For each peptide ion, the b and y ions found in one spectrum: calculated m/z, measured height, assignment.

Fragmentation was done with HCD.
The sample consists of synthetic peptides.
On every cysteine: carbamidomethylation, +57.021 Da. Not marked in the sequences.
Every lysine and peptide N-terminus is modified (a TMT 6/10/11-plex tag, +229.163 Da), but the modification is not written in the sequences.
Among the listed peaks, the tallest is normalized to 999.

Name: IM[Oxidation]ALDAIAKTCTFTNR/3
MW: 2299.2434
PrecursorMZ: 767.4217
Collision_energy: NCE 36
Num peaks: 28
175.119 440 y1
289.162 80 y2
343.254 546 b1
490.290 67 b2
537.278 67 y4
561.327 93 b3
628.835 107 y8++
638.326 53 y5
664.353 186 y9++
674.411 53 b4
701.431 146 b9++
720.895 67 y10++
756.414 999 y11++
789.438 306 b5
798.356 120 y6
813.927 133 y12++
860.475 173 b6
870.469 133 y13++
882.494 53 b12++
899.404 213 y7
905.988 293 y14++
956.028 67 b13++
973.559 80 b7
979.505 67 y15++
1044.596 67 b8
1063.573 120 b15++
1256.662 133 y8
1327.699 146 y9

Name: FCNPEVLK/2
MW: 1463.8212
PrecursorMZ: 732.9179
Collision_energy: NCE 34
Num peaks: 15
376.276 929 y1
377.239 709 b1
407.765 20 y5++
489.360 689 y2
537.269 729 b2
588.428 450 y3
651.312 999 b3
717.471 110 y4
748.365 110 b4
814.524 949 y5
877.408 869 b5
928.567 150 y6
976.476 430 b6
1088.597 180 y7
1089.560 270 b7

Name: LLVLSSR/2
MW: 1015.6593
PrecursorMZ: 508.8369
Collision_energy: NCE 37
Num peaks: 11
175.119 659 y1
262.151 80 y2
343.254 549 b1
349.183 100 y3
456.338 659 b2
462.267 150 y4
555.407 999 b3
561.336 250 y5
668.491 569 b4
674.420 619 y6
755.523 290 b5

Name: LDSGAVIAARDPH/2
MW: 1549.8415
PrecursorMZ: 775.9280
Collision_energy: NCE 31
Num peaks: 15
156.077 87 y1
253.130 217 y2
343.254 87 b1
458.281 261 b2
592.353 87 b10++
649.867 999 b11++
666.332 43 y6
673.372 43 b5
772.440 87 b6
779.416 43 y7
885.524 43 b7
956.561 43 b8
1093.575 130 y11
1208.602 87 y12
1298.727 87 b11

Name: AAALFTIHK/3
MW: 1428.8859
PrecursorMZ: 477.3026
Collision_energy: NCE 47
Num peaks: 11
257.171 190 y2++
301.207 170 b1
372.244 490 b2
376.276 529 y1
443.282 999 b3
513.335 240 y2
556.366 490 b4
626.419 20 y3
703.434 90 b5
727.466 10 y4
804.482 20 b6

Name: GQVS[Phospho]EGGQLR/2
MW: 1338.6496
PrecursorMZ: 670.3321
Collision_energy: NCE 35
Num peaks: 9
175.119 999 y1
287.192 250 b1
288.203 170 y2
415.250 470 b2
416.262 100 y3
473.283 110 y4
514.319 300 b3
530.305 719 y5
659.347 390 y6

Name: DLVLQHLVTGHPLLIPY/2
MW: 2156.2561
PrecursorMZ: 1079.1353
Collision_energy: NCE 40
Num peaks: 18
279.134 322 y2
345.197 425 b1
458.281 310 b2
557.350 540 b3
574.355 482 b8++
624.879 149 b9++
653.390 413 b10++
670.434 413 b4
721.919 700 b11++
770.446 287 b12++
798.492 999 b5
826.988 379 b13++
883.530 115 b14++
935.551 540 b6
1048.635 322 b7
1147.704 218 b8
1305.773 80 b10
1442.832 46 b11

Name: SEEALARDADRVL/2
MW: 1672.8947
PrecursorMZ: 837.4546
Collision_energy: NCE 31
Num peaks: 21
317.202 40 b1
387.271 999 y3
446.245 140 b2
502.298 30 y4
550.315 160 y10++
551.291 50 b8++
573.336 599 y5
575.287 170 b3
614.836 210 y11++
644.323 200 b10++
679.357 130 y12++
688.362 160 y6
722.373 629 b11++
759.409 150 b5
771.907 360 b12++
830.446 60 b6
986.547 80 b7
1099.622 60 y10
1101.574 450 b8
1228.664 30 y11
1287.638 549 b10

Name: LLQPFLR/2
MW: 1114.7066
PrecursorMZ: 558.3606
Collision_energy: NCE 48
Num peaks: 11
175.119 919 y1
288.203 100 y2
343.254 869 b1
435.271 30 y3
456.338 949 b2
532.324 280 y4
584.397 999 b3
660.383 40 y5
681.450 30 b4
773.467 100 y6
828.518 30 b5

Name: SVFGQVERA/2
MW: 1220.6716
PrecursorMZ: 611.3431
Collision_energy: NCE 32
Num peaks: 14
246.156 749 y2
317.202 609 b1
375.199 90 y3
416.271 559 b2
474.267 50 y4
563.339 549 b3
566.819 999 b8++
620.361 260 b4
659.347 290 y6
748.419 969 b5
806.416 430 y7
847.488 400 b6
905.484 280 y8
976.530 430 b7

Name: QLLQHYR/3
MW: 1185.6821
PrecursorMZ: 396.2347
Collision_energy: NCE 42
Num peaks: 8
175.119 210 y1
238.124 40 y3++
338.182 180 y2
358.229 999 b1
471.313 340 b2
475.241 110 y3
584.397 40 b3
603.300 60 y4

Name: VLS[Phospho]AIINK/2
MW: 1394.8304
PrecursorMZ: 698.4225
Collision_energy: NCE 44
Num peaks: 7
329.239 999 b1
376.276 440 y1
442.323 320 b2
490.319 579 y2
603.403 400 y3
716.487 120 y4
787.524 90 y5